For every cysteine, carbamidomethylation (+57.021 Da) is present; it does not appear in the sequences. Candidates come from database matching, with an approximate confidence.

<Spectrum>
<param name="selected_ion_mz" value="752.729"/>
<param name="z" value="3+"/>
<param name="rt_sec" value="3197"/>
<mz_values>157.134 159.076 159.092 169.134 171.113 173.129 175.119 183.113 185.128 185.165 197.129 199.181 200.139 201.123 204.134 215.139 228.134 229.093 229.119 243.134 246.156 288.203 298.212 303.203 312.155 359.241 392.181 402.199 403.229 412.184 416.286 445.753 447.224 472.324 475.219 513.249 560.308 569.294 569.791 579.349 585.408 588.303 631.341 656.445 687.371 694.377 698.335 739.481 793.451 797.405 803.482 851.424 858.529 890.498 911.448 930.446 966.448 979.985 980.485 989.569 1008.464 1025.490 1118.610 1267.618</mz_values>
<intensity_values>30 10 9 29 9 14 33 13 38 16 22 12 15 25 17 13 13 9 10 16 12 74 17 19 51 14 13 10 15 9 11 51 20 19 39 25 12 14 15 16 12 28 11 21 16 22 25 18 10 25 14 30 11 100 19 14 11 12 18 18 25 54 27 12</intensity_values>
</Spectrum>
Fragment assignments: 204.134: y2 +GK | 303.203: y3 +V | 416.286: y4 +I | 579.349: y5 +Y | 694.377: y6 +D | 793.451: y7 +V | 890.498: y8 +P | 445.753: y8 2+ | 989.569: y9 +V | 1118.610: y10 +E | 569.294: b5 | 698.335: b6 +E | 797.405: b7 +V | 911.448: b8 +N | 1025.490: b9 +N | 513.249: b9 2+ | 569.791: b10 2+ +I | 1267.618: b11 +E | 447.224: b8-H2O 2+ | 1008.464: b9-NH3 | 197.129: a2 | 200.139: internal-NI-CO | 201.123: internal-EV-CO | 215.139: internal-LT | 228.134: internal-NI | 229.093: internal-NN | 229.119: internal-EV | 243.134: internal-IE | 312.155: internal-PVD | 392.181: internal-DYI | 475.219: internal-PVDY | 588.303: internal-PVDYI | 687.371: internal-PVDYIV
Sequence: [Gln->pyro-Glu]-QLTKDEVNNIEVPVDYIVGK
Certainty: 99%
PTMs: cyclisation to pyroglutamate on the N-terminus
Chemical formula: C101H162N24O34
Calculated mass: 2255.1685 Da
Bond coverage: 14 of 19
Species: Aliivibrio salmonicida

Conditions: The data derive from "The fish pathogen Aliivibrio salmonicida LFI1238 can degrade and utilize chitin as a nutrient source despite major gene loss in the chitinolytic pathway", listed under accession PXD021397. The sample originates from Aliivibrio salmonicida LFI1238. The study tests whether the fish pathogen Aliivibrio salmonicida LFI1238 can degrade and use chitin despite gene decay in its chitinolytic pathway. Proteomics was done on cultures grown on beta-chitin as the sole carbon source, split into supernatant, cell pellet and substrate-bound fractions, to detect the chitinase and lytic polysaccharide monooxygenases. Conditions of this sample: strain: LFI1238; medium: minimal medium with 1% beta-chitin as sole carbon source; time: mid-exponential phase. The protein sample was treated with trypsin for digestion. Fragment spectra were generated by HCD and measured on Q Exactive.